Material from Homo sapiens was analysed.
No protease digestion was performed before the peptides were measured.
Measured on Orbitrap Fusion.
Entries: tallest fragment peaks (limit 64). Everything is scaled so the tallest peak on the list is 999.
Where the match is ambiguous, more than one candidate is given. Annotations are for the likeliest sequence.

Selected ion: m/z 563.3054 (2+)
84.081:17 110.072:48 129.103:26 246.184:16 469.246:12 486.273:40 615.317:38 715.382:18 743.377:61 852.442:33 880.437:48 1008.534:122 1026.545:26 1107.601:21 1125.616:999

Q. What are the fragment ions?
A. 246.184: y2, 486.273: b4, 615.317: b5, 743.377: b6, 880.437: b7, 1008.534: b8, 469.246: b4-NH3, 715.382: a6, 852.442: a7, 1125.616: parent, 84.081: K-NH3 immonium, 110.072: H immonium

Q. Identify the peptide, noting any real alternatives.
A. RLTDEQHKV
Confidence: high

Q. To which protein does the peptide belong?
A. DNA excision repair protein ERCC-6 (ERCC6, Q03468), residues 767 to 775.